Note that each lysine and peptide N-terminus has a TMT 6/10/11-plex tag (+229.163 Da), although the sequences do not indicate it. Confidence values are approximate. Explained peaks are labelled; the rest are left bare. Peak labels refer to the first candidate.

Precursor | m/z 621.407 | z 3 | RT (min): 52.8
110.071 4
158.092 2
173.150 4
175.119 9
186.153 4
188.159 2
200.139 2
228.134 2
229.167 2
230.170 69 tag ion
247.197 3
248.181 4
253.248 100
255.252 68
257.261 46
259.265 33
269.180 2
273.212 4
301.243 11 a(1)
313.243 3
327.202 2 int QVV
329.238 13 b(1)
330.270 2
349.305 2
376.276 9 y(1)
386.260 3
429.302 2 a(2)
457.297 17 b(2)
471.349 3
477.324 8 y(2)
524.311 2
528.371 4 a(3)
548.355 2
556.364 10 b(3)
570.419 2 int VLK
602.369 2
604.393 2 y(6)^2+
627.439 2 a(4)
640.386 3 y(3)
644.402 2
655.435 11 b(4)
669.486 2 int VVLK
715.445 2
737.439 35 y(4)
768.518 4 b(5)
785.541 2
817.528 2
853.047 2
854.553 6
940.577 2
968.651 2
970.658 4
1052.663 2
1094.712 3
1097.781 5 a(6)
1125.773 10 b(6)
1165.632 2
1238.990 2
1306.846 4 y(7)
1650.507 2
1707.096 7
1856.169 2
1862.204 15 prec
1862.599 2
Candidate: VQVVLKPYTK - 0.99
Molecular formula: C80[13C]12H155N16[15N]3O20
Precursor neutral mass: 1861.199 Da
Order not shown by the fragments: none

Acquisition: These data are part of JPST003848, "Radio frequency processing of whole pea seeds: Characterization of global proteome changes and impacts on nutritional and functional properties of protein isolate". The sample analysed here came from Lathyrus oleraceus subsp. oleraceus. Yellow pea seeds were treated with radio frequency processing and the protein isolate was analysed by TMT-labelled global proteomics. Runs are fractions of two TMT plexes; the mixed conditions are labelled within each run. The sample: material: seed protein isolate. Digestion of the proteins employed trypsin. The mass spectrometer used for acquisition was Q Exactive.